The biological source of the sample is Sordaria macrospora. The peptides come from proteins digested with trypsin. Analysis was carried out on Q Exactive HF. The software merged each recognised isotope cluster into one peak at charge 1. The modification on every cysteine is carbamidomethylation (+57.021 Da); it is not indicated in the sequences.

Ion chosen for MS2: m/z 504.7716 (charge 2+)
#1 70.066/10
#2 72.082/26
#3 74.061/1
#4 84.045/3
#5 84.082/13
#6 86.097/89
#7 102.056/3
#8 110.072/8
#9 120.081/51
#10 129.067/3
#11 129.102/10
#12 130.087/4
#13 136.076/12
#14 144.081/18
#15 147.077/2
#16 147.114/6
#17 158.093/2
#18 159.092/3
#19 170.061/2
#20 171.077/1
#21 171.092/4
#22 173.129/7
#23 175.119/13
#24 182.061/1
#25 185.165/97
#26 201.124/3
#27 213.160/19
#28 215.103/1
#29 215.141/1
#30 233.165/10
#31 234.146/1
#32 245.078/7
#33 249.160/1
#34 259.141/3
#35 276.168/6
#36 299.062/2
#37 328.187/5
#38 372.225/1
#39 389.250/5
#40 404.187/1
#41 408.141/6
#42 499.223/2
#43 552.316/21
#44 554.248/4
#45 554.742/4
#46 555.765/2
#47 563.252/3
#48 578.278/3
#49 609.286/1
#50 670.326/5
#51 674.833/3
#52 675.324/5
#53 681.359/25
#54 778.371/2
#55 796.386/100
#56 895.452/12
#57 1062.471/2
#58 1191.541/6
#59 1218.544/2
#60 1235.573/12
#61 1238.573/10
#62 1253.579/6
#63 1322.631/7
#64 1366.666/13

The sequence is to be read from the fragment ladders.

The precursor, m/z 504.7716 with charge state 2+, has neutral mass 1007.529 Da.

The y series is read from the C-terminus and starts from water plus a proton (19.018):
y1 175.119: +156.101 = R
y2 276.168: +101.049 = T
y3 389.250: +113.082 = L/I
y4 552.316: +163.066 = Y
y5 681.359: +129.043 = E
y6 796.386: +115.027 = D
y7 895.452: +99.066 = V
Remainder from the last y ion to MH+: 113.08 = L/I

b series | from N-terminus | start H+ (1.007):
b2 213.160: +212.153 = a gap that could be L/I + V
b3 328.187: +115.027 = D

Answer: the peptide is LVDEYLTR, with calculated mass 1007.529 Da. These steps cannot tell L from I.

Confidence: 99%
Peak annotations: 72.082 is immonium V; 74.061 is immonium T; 84.045 is immonium E-H2O; 86.097 is immonium L/I; 102.056 is immonium E; 136.076 is immonium Y; 158.093 is y1-NH3; 175.119 is y1; 185.165 is a2; 213.160 is b2; 215.103 is internal VD; 215.141 is internal LT; 245.078 is internal DE; 259.141 is y2-NH3; 276.168 is y2; 328.187 is b3; 372.225 is y3-NH3; 389.250 is y3; 408.141 is internal DEY; 552.316 is y4; 681.359 is y5; 778.371 is y6-H2O; 796.386 is y6; 895.452 is y7